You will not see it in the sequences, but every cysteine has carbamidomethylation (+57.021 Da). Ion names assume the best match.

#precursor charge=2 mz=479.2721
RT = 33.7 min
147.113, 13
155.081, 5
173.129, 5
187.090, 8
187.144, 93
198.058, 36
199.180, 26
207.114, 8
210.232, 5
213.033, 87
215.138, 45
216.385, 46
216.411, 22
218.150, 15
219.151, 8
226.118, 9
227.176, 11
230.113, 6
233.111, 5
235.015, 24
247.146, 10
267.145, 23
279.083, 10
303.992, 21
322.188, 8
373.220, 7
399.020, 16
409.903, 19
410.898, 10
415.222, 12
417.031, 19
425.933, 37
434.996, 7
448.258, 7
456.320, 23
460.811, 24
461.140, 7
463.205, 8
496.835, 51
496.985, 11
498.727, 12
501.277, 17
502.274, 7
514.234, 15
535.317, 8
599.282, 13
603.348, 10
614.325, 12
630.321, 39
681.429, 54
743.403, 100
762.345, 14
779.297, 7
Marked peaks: 373.220 (y3 +TPR); 501.277 (y4 +Q); 630.321 (y5 +E); 743.403 (y6 +L); 215.138 (b2 +TL); 187.144 (a2)
First choice: TLLEQTPR (highly likely, 95%)
Modified residues: none
Elemental formula: C41H72N12O14
Monoisotopic mass: 956.5291 Da
Precursor mass error: +0.6 ppm
Share of listed intensity explained: 27%
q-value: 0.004
From protein: Carnitine O-acetyltransferase (crata, Q642H6)
Position in protein: 621-628
Organism: Danio rerio

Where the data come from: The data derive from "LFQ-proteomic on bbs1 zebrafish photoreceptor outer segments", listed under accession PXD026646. Species of origin: Danio rerio. The sample: material: photoreceptor outer segments (retina); genotype: wild type sibling; time: adult, 5 months; extract: sucrose gradient enriched outer segments. Proteins were cut into peptides with trypsin. Fragmentation: HCD; instrument: Q Exactive HF.